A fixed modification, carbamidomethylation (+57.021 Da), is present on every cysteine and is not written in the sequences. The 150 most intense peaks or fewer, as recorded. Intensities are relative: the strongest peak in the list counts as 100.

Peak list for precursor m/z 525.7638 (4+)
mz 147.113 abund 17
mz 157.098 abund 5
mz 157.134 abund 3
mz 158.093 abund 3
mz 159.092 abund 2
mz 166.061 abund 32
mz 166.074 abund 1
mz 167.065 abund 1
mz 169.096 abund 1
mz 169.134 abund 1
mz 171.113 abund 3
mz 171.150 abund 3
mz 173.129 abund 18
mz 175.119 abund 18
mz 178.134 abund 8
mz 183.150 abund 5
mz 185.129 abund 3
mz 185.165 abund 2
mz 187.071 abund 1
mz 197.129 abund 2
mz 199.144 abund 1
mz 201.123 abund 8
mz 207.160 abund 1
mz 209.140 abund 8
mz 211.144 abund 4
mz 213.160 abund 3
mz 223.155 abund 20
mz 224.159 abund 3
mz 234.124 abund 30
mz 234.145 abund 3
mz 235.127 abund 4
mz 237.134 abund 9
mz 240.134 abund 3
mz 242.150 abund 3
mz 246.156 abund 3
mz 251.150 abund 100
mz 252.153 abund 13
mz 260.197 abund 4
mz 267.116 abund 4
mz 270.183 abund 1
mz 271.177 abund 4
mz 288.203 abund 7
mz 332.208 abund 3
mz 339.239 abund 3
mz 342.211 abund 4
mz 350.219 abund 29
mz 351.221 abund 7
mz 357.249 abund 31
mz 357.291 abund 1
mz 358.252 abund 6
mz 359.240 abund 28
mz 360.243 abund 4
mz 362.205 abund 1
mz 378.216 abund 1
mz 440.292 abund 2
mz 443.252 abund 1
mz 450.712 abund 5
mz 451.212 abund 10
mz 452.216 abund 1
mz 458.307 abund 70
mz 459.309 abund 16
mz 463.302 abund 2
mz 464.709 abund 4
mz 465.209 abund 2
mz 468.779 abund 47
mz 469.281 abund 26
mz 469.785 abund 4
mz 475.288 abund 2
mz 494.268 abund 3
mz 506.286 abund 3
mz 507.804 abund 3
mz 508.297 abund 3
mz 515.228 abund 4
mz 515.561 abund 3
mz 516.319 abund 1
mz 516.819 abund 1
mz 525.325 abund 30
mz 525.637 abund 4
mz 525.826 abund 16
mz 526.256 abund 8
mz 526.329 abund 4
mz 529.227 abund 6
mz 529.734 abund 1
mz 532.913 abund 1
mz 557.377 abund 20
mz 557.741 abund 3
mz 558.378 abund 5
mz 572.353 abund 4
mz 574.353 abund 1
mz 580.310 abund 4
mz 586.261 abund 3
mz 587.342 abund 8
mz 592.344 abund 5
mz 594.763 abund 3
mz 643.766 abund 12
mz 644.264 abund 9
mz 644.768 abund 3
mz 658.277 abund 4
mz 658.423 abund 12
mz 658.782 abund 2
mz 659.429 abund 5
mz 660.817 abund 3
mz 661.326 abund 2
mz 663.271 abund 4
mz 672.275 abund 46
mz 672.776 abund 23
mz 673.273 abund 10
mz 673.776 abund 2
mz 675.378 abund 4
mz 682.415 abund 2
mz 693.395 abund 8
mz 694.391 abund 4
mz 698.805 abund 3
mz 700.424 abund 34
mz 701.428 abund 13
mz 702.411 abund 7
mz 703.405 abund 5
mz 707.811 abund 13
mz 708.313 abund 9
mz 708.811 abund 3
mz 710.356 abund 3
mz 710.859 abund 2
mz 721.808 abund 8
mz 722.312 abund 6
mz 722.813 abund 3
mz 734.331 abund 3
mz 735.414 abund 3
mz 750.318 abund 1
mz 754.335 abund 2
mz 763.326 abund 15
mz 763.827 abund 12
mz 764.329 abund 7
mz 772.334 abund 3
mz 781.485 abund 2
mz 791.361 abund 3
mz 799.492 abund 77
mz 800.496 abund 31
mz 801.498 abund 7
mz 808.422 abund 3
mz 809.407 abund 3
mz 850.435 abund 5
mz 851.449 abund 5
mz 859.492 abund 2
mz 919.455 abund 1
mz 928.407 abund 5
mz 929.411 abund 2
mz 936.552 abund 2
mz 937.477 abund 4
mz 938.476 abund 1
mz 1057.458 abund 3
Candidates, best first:
- MYRPGEGHEGGDGVTVVALR - 99%
Theoretical neutral mass: 2099.0218 Da | Precursor mass error: +2.0 ppm | Share of listed intensity explained: 32% | Species: Myxococcus xanthus | Stretches of unproven order: M1-R3, P4-E6, G7-H8, G11-D12
Explained peaks: 158.093 is y(1)-NH3, 175.119 is y(1), 267.116 is a(2), 270.183 is int VVA, 271.177 is y(2)-NH3, 288.203 is y(2), 342.211 is y(3)-NH3, 359.240 is y(3), 360.243 is y(3) isotope, 451.212 is b(3), 452.216 is b(3) isotope, 458.307 is y(4), 459.309 is y(4) isotope, 464.709 is b(8)++, 465.209 is b(8)++ isotope, 515.228 is b(15)+++, 515.561 is b(15)+++ isotope, 529.227 is b(9)++, 557.377 is y(5), 557.741 is b(10)++, 558.378 is y(5) isotope, 643.766 is b(12)++, 644.264 is b(12)++ isotope, 644.768 is b(12)++ 2nd isotope, 658.423 is y(6), 659.429 is y(6) isotope, 663.271 is b(13)-H2O++, 672.275 is b(13)++, 672.776 is b(13)++ isotope, 673.273 is b(13)++ 2nd isotope, 673.776 is b(13)++ 3rd isotope, 721.808 is b(14)++, 722.312 is b(14)++ isotope, 722.813 is b(14)++ 2nd isotope, 734.331 is b(6), 763.326 is b(15)-H2O++, 763.827 is b(15)-H2O++ isotope, 764.329 is b(15)-H2O++ 2nd isotope, 772.334 is b(15)++, 928.407 is b(8), 929.411 is b(8) isotope, 1057.458 is b(9)
Looks chimeric with: LHVLETPLK, 2+, precursor 525.32. Ions: 147.113 is y(1), 251.150 is b(2), 260.197 is y(2), 350.219 is b(3), 357.249 is y(3), 463.302 is b(4), 587.342 is y(5), 592.344 is b(5), 693.395 is b(6), 700.424 is y(6), 799.492 is y(7), 936.552 is y(8)

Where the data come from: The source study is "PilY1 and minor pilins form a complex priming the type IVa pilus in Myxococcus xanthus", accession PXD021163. The sample under study is from Myxococcus xanthus DK 1622. Sample details: strain: DK1622 derivative. enzyme=trypsin. The mass spectrometer used for acquisition was Q Exactive.